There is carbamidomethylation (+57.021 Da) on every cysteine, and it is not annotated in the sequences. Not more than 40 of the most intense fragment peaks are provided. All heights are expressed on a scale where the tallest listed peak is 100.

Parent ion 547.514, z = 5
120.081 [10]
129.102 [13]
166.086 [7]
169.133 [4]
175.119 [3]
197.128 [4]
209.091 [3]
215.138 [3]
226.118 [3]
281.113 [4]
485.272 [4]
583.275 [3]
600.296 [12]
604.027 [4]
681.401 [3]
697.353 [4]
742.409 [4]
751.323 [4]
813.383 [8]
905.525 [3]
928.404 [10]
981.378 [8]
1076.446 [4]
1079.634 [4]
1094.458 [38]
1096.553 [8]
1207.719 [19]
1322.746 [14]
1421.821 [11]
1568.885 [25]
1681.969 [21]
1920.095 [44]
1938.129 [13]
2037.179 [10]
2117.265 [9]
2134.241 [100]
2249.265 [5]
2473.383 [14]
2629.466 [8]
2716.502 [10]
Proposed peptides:
1. NKELDPVQKLFVDKIREYKSKR, 98%
Modifications: none
Monoisotopic mass: 2732.5337 Da
Bonds covered: 13 of 21
Precursor neutral mass: 2732.534 Da
Annotated peaks: 120.081 [Imm-F], 169.133 [PV-CO internal], 175.119 [y1], 197.128 [PV internal], 226.118 [b2-NH3], 485.272 [b4], 583.275 [b5-NH3], 600.296 [b5], 604.027 [y14+++], 681.401 [y5], 697.353 [b6], 905.525 [y14++], 1079.634 [y8], 1207.719 [y9], 1322.746 [y10], 1421.821 [y11], 1568.885 [y12], 1681.969 [y13], 1920.095 [y15-H2O], 1938.129 [y15], 2037.179 [y16], 2134.241 [y17], 2249.265 [y18], 2473.383 [y20-H2O]

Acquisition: The study's record names Homo sapiens and Mus musculus. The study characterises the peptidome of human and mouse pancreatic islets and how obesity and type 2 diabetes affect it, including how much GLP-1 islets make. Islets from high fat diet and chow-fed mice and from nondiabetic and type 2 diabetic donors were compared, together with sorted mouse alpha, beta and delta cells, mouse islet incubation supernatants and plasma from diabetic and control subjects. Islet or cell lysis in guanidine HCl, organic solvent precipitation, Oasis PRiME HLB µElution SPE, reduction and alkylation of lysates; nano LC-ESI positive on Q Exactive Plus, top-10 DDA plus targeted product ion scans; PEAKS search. Measurement was carried out with no protease digestion.